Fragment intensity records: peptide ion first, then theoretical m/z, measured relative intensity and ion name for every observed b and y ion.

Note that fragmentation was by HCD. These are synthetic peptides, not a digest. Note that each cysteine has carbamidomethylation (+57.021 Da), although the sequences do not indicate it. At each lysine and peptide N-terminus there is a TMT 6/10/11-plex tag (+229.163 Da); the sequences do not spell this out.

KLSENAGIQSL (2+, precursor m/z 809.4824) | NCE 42
```
  132.102: 13 y1
  219.134: 8 y2
  347.193: 2 y3
  515.818: 65 b5++
  551.337: 46 b6++
  579.848: 100 b7++
  587.428: 25 b1
  636.390: 10 b8++
  700.419: 3 b9++
  787.544: 5 b3
  916.587: 8 b4
  1030.630: 14 b5
  1101.667: 8 b6
  1158.688: 17 b7
  1271.772: 2 b8
```

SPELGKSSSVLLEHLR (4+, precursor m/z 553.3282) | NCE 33
```
  175.119: 18 y1
  213.135: 13 y3++
  277.656: 4 y4++
  288.203: 11 y2
  317.202: 7 b1
  334.198: 18 y5++
  390.740: 15 y6++
  425.262: 33 y3
  483.790: 4 y8++
  535.834: 42 b6++
  543.298: 35 b3
  554.305: 82 y4
  579.350: 22 b7++
  622.866: 16 b8++
  656.382: 5 b4
  666.382: 71 b9++
  667.389: 100 y5
  715.916: 98 b10++
  772.458: 51 b11++
  777.962: 9 y12++
  780.473: 36 y6
  879.541: 7 y7
  893.522: 7 b13++
```

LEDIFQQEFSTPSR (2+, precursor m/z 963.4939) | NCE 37
```
  175.119: 19 y1
  262.151: 2 y2
  343.254: 31 b1
  359.204: 25 y3
  460.251: 8 y4
  472.297: 25 b2
  547.283: 8 y5
  587.324: 100 b3
  694.352: 18 y6
  700.408: 31 b4
  823.394: 5 y7
  847.476: 19 b5
  951.453: 6 y8
  975.535: 13 b6
  1079.512: 6 y9
  1103.593: 6 b7
  1226.580: 10 y10
  1232.636: 7 b8
  1339.664: 17 y11
  1379.704: 2 b9
  1454.691: 6 y12
  1466.736: 2 b10
  1567.784: 1 b11
  1583.734: 7 y13
  1751.869: 3 b13
```

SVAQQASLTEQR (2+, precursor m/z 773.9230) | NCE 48
```
  175.119: 58 y1
  303.178: 50 y2
  317.202: 100 b1
  416.271: 53 b2
  432.220: 3 y3
  487.308: 49 b3
  533.268: 4 y4
  615.366: 26 b4
  646.352: 2 y5
  733.384: 2 y6
  743.425: 11 b5
  804.421: 1 y7
  814.462: 4 b6
  901.494: 2 b7
```

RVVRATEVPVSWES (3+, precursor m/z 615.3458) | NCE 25
```
  106.050: 8 y1
  235.092: 13 y2
  421.172: 7 y3
  508.204: 3 y4
  521.322: 4 b7++
  570.856: 20 b8++
  619.383: 3 b9++
  668.917: 58 b10++
  712.433: 91 b11++
  805.472: 100 b12++
  869.994: 20 b13++
```

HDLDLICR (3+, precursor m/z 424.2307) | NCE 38
```
  175.119: 42 y1
  184.118: 38 b1++
  241.632: 44 b2++
  298.174: 4 b3++
  335.150: 40 y2
  355.687: 20 b4++
  367.229: 100 b1
  448.234: 41 y3
  482.256: 100 b2
  561.318: 36 y4
  595.340: 6 b3
  676.345: 28 y5
  710.367: 26 b4
  789.429: 2 y6
  823.451: 1 b5
```

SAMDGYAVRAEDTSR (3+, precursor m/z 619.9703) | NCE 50
```
  175.119: 99 y1
  262.151: 16 y2
  317.202: 46 b1
  363.199: 100 y3
  388.239: 77 b2
  478.226: 21 y4
  519.280: 39 b3
  590.803: 5 b9++
  607.268: 11 y5
  612.802: 7 y11++
  634.307: 79 b4
  678.305: 29 y6
  691.328: 88 b5
  748.356: 9 b12++
  854.392: 20 b6
  925.429: 8 b7
```

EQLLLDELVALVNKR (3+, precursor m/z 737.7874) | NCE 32
```
  175.119: 57 y1
  359.213: 37 b1
  429.790: 13 y5++
  465.308: 15 y6++
  487.271: 19 b2
  514.843: 12 y7++
  571.385: 54 y8++
  600.355: 32 b3
  635.906: 100 y9++
  646.420: 13 y3
  693.419: 18 y10++
  713.440: 48 b4
  745.488: 28 y4
  749.961: 17 y11++
  806.503: 33 y12++
  826.524: 29 b5
  858.572: 23 y5
  863.045: 23 y13++
  927.075: 36 y14++
  929.609: 41 y6
  941.551: 67 b6
  1019.122: 41 b14++
  1070.593: 59 b7
  1183.677: 23 b8
  1282.746: 10 b9
  1353.783: 10 b10
```

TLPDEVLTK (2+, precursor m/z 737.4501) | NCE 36
```
  331.218: 71 b1
  376.276: 33 y1
  444.302: 76 b2
  477.323: 30 y2
  572.345: 2 y8++
  590.407: 27 y3
  656.382: 35 b4
  689.476: 16 y4
  785.424: 22 b5
  818.518: 31 y5
  884.493: 22 b6
  933.545: 7 y6
  997.577: 13 b7
  1030.598: 100 y7
  1098.624: 8 b8
  1143.682: 20 y8
```

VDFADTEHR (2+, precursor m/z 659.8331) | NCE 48
```
  175.119: 100 y1
  312.178: 45 y2
  329.239: 17 b1
  441.220: 3 y3
  444.266: 51 b2
  542.268: 18 y4
  591.334: 13 b3
  662.371: 6 b4
  777.398: 18 b5
  875.401: 3 y7
  878.446: 1 b6
  990.428: 1 y8
```

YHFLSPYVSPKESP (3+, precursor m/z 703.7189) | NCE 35
```
  116.071: 23 y1
  203.103: 8 y2
  265.650: 18 b2++
  339.184: 45 b3++
  393.234: 22 b1
  393.732: 8 y5++
  395.726: 18 b4++
  437.248: 3 y6++
  439.242: 59 b5++
  487.768: 42 b6++
  530.292: 100 b2
  569.300: 30 b7++
  616.840: 8 y9++
  618.834: 4 b8++
  662.350: 3 b9++
  677.361: 61 b3
  689.403: 16 y4
  786.456: 99 y5
  790.445: 58 b4
  873.488: 88 y6
  877.477: 72 b5
  954.027: 3 b12++
  972.556: 28 y7
  1135.620: 9 y8
  1137.593: 8 b7
  1232.672: 11 y9
  1319.704: 3 y10
```